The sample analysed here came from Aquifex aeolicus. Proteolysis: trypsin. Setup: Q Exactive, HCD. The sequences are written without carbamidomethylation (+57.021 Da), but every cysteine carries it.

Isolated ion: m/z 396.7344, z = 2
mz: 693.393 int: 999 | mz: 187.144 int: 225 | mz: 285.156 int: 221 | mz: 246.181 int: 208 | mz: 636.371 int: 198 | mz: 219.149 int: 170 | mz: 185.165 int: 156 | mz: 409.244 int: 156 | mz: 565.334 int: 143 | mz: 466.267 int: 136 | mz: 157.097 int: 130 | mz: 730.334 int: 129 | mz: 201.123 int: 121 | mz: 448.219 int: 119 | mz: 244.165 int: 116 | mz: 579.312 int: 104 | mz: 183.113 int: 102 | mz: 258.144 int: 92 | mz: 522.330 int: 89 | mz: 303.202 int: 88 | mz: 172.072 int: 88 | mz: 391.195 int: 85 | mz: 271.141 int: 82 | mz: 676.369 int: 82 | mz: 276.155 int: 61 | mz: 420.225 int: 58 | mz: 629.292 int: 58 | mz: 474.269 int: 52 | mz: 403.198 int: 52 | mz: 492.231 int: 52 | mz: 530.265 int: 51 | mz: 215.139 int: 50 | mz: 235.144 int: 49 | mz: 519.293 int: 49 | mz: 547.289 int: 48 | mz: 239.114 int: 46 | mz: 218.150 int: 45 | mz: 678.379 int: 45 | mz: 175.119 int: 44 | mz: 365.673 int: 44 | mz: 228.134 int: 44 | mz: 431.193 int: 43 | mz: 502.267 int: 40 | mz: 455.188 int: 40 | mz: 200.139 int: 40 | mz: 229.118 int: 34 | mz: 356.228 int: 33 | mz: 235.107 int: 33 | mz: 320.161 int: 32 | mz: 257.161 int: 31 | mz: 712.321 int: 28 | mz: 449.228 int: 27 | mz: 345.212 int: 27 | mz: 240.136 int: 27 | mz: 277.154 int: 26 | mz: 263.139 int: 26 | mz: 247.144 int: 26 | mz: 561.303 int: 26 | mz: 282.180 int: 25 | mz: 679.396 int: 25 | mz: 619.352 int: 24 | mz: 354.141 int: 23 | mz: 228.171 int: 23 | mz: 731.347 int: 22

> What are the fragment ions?
* 246.181 = y2 +VK
* 409.244 = y3 +Y
* 522.330 = y4 +L
* 636.371 = y5 +N
* 693.393 = y6 +G
* 157.097 = b2 +VG
* 271.141 = b3 +N
* 547.289 = b5 +LY
* 228.171 = y2-18
* 676.369 = y6-17
* 530.265 = b5-17
* 519.293 = a5
* 285.156 = internal GNL
* 391.195 = internal NLY
* 448.219 = internal GNLY

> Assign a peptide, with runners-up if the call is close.
VGNLYVK [confident, 99%]

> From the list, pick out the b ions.
b2, b3 and b5.

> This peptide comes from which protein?
DUF505 domain-containing protein (EYH37_06050, A0A9D0YPY0), residues 582 to 588.